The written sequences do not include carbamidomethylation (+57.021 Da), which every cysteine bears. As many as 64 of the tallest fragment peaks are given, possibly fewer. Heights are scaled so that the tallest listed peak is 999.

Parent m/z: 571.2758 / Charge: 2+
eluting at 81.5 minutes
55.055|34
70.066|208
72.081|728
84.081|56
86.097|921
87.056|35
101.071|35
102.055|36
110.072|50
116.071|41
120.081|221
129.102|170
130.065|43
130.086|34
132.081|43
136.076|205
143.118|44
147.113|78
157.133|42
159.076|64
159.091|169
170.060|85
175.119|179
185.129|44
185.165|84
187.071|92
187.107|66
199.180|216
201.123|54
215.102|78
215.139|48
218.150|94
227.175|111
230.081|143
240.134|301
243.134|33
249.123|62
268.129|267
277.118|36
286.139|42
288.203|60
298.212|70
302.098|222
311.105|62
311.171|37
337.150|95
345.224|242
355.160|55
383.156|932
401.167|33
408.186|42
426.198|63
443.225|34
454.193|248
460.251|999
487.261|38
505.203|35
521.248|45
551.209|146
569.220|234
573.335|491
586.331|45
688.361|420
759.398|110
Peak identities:
147.113: y1 +K
268.129: b2 +[Acetyl]-QP
454.193: b4 +EG
569.220: b5 +D
129.102: y1-H2O
130.086: y1-NH3
551.209: b5-H2O
240.134: a2
426.198: a4
302.098: internal EGD
70.066: imm P
84.081: imm K-NH3
86.097: imm L/I
101.071: imm Q
102.055: imm E
Putative peptide: [Acetyl]-QPEGDSPEIK
Confidence: probable, 85%
Other contenders: none in contention
Molecular formula: C48H76N12O20 | Precursor mass error: +6.3 ppm | Intensity explained: 30% | Source protein: Zn(2)-C6 fungal-type domain-containing protein (CNAG_03561, J9VYI0) | Residues: 2-11 | Precursor neutral mass: 1140.537 Da | Residues the ladder does not order: Q1-P2, E3-G4, S6-I9

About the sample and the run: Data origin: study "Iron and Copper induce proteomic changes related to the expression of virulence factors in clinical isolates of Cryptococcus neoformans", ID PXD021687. This sample is of Cryptococcus neoformans VNI origin. Sample conditions: strain: clinical isolate 2807 (VNI); material: cytoplasmic protein extract of yeast cells; medium: minimal medium. The proteins were cleaved with trypsin. Acquisition instrument: Q Exactive HF.